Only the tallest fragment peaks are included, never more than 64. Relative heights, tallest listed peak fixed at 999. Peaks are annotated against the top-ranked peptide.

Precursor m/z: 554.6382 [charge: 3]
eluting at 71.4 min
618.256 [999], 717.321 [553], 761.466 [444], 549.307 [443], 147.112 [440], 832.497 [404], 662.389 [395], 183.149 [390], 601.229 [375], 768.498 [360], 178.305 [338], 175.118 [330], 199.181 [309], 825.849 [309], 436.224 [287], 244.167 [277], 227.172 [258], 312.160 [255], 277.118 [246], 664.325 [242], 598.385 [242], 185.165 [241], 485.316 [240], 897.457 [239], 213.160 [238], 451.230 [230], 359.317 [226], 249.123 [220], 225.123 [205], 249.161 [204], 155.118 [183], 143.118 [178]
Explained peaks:
- 147.112: y1
- 185.165: int VL-CO
- 213.160: int VL
- 436.224: y4
- 549.307: y5
- 601.229: b6-NH3
- 618.256: b6
- 662.389: y6
- 717.321: b7
- 761.466: y7
- 768.498: y8-CH4SO
- 832.497: y8
Match: M[+15.9949]GGLNEVLAVLLM[+15.9949]AAK
Certainty: very strong
PTMs: oxidation on M1 and oxidation on M13; Elemental formula: C72H128N18O22S2; Mass error: +2.1 ppm; Observed mass: 1660.893 Da; Residues the ladder does not order: M1-E6, M13-A15

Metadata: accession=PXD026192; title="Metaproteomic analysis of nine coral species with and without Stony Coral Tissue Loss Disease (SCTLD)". Sample details: organism: Meandrina meandrites; material: coral nubbin (tissue with skeleton). Digestion protease: trypsin. Recorded on Orbitrap Fusion Lumos.